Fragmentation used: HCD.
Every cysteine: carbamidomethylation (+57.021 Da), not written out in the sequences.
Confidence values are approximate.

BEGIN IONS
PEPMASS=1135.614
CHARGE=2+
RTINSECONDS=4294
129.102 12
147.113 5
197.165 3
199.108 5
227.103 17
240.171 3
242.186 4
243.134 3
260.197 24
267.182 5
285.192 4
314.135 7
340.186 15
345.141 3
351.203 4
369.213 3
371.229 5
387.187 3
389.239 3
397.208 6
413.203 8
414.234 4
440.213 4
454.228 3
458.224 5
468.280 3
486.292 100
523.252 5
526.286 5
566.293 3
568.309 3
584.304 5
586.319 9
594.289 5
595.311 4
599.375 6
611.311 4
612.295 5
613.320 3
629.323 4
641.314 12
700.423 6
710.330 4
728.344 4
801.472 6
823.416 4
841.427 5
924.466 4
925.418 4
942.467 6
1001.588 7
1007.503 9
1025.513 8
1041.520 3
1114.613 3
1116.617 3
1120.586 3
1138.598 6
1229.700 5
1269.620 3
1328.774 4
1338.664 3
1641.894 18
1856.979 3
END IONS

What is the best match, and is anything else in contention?
(+43.01)-KLEGSAPTDVLDSLTTIPELK
Estimated probability: 0.99

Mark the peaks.
486.292 [y4] | 260.197 [y2] | 1641.894 [y15] | 227.103 [PE internal] | 340.186 [IPE internal] | 129.102 [y1-H2O] | 641.314 [PTDVLD internal] | 413.203 [PTDV internal] | 314.135 [PTD internal] | 1001.588 [y9] | 801.472 [y7] | 397.208 [b3-NH3] | 599.375 [y5] | 700.423 [y6] | 526.286 [PTDVL internal] | 371.229 [y3-H2O] | 612.295 [b6-NH3] | 1229.700 [y11] | 199.108 [PT internal] | 147.113 [y1] | 267.182 [b2-H2O] | 414.234 [b3] | 242.186 [y2-H2O] | 925.418 [b9-NH3] | 285.192 [b2] | 629.323 [b6] | 611.311 [b6-H2O] | 1328.774 [y12] | 468.280 [y4-H2O] | 243.134 [LE internal] | 1116.617 [y10] | 387.187 [LEGS internal] | 345.141 [EGSA internal] | 389.239 [y3] | 454.228 [b4-NH3] | 1041.520 [b10] | 1269.620 [b12] | 1856.979 [y18] | 1338.664 [b13-H2O]

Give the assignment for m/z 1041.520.
m/z 1041.520 is identified as b10, representing the first 10 residues (KLEGSAPTDV), charge 1+.